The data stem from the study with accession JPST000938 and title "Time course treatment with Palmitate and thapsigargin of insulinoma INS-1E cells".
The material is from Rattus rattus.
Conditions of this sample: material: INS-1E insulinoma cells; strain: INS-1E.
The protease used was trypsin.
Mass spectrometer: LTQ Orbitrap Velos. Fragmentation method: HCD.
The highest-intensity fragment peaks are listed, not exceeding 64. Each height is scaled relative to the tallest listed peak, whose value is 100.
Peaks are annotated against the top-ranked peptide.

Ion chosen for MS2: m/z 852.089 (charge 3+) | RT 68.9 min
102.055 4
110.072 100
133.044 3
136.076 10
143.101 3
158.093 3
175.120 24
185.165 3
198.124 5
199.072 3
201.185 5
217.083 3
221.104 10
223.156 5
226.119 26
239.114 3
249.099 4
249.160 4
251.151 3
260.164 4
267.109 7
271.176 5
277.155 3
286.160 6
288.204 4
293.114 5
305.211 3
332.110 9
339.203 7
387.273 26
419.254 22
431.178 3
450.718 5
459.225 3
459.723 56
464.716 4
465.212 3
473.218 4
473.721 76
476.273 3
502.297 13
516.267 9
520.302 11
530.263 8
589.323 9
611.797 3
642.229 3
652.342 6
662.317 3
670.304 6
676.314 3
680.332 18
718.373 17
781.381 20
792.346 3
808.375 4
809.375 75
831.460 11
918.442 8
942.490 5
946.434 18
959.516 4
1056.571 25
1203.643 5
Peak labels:
175.12: y(1)+ +R
288.20: y(2)+ +I
387.27: y(3)+ +V
502.30: y(4)+ +D
718.37: y(6)+ +SE
831.46: y(7)+ +L
959.52: y(8)+ +Q
1056.57: y(9)+ +P
1203.64: y(10)+ +F
419.25: b(1)+ +(itraq8)-N
520.30: b(2)+ +T
680.33: b(3)+ +C(cam)
809.38: b(4)+ +E
946.43: b(5)+ +H
473.72: b(5)++
530.26: b(6)++ +I
611.80: b(7)++ +Y
676.31: b(8)++ +E
158.09: y(1)-NH3+
271.18: y(2)-NH3+
942.49: y(8)-NH3+
662.32: b(3)-H2O+
792.35: b(4)-NH3+
464.72: b(5)-H2O++
465.21: b(5)-NH3++
652.34: a(3)+
781.38: a(4)+
918.44: a(5)+
198.12: internal PQ-CO
199.07: internal SE-H2O
217.08: internal SE
223.16: internal HI-CO
226.12: internal PQ
239.11: internal EH-CO
249.10: internal EH-H2O
249.16: internal IY-CO
251.15: internal HI
267.11: internal EH
277.16: internal IY
293.11: internal YE
332.11: internal SED
339.20: internal PQL
431.18: internal SEDV
670.30: internal PQLSED
102.06: E immonium
110.07: H immonium
133.04: C(cam) immonium
136.08: Y immonium
305.21: cleaved tag
Sequences that fit:
* (itraq8)-NTC(cam)EHIYEFPQLSEDVIR (99%)
Calculated monoisotopic mass: 2553.2476 Da | Explained intensity: 83% | Cleavages seen: 16 of 17 | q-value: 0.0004 | Observed mass: 2553.245 Da | Order not fixed by the main ion series: S13-E14